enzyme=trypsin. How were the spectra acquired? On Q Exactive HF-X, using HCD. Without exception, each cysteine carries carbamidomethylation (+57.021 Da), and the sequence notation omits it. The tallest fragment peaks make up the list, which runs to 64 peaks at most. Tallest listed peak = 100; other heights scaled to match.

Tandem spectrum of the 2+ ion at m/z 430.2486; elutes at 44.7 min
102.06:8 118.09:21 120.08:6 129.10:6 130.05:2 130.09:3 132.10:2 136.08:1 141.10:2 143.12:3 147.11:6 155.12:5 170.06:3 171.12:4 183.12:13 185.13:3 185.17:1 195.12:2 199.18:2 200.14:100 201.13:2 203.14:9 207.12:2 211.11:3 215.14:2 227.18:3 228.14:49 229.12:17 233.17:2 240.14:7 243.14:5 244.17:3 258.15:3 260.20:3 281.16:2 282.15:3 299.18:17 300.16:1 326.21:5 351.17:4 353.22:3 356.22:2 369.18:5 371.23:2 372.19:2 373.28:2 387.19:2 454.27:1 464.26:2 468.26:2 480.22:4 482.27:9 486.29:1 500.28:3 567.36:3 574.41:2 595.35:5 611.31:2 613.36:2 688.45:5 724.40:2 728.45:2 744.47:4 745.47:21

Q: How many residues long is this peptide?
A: A total of 7 residues.

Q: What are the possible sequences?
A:
1. EKELLEV - 0.98

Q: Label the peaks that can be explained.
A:
102.06,a1
118.09,y1
229.12,y2-H2O
240.14,b2-H2O
258.15,b2
369.18,b3-H2O
387.19,b3
482.27,b4-H2O
500.28,b4
595.35,b5-H2O
613.36,b5
724.40,b6-H2O